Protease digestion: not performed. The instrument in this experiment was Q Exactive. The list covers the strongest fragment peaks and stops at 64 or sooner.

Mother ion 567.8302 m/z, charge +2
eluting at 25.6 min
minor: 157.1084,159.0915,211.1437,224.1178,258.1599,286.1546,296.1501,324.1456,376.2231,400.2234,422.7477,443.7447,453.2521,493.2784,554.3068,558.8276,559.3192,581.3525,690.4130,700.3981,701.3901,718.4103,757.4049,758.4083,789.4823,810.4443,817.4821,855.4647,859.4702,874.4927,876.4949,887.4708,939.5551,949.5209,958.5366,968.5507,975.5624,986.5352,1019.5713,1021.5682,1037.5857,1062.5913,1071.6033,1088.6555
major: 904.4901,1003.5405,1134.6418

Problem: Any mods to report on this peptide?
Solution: No, none.

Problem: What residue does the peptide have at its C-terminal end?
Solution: Leucine or isoleucine (L/I)

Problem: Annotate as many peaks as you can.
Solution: y4+ (554.3068) | b4+ (453.2521) | b5+ +K (581.3525) | b6+ +H (718.4103) | b7+ +W (904.4901) | b8+ +V (1003.5405) | b6-H2O+ (700.3981) | b6-NH3+ (701.3901) | b7-NH3+ (887.4708) | b7-H2O++ (443.7447) | b8-NH3+ (986.5352) | b8-H2O++ (493.2784) | a6+ (690.4130) | a7+ (876.4949) | a8+ (975.5624) | p-H2O++ (558.8276) | p-NH3++ (559.3192) | imm(W) (159.0915)

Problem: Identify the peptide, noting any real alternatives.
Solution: RPAQKHWVL
Confidence in the match: confident, 99%